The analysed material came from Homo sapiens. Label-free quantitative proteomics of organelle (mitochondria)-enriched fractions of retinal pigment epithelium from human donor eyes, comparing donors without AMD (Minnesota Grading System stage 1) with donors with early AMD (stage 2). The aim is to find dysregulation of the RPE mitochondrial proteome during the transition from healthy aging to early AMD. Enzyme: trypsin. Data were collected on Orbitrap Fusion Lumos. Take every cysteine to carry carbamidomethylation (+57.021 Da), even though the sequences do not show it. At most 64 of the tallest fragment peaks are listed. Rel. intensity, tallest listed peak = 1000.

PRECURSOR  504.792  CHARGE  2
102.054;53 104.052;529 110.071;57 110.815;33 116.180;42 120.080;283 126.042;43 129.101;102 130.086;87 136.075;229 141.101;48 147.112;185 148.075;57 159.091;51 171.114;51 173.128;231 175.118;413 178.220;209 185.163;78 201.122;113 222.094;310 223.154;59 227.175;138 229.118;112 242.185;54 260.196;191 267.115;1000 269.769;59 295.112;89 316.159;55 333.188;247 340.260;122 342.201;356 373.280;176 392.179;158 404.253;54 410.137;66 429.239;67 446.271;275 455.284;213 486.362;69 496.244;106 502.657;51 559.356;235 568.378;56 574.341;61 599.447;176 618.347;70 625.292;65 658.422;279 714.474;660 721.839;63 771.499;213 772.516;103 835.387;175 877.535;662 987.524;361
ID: MYDLLLLK, 99%
Chemical formula: C48H81N9O12S
Matched intensity: 54%
Bonds covered: 7 of 7
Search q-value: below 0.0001
Protein: Transient receptor potential cation channel subfamily V member 4 (TRPV4, Q9HBA0)
Measured neutral mass: 1007.569 Da
Residues the ladder does not order: none
Labelled peaks: 147.11 = y1; 260.20 = y2; 373.28 = y3; 486.36 = y4; 599.45 = y5; 714.47 = y6; 877.54 = y7; 295.11 = b2; 410.14 = b3; 129.10 = y1-H2O; 130.09 = y1-NH3; 242.19 = y2-H2O; 267.12 = a2; 201.12 = int. DL-CO; 227.18 = int. LL; 229.12 = int. DL; 340.26 = int. LLL; 342.20 = int. DLL; 392.18 = int. YDL; 455.28 = int. DLLL; 104.05 = immonium M; 136.08 = immonium Y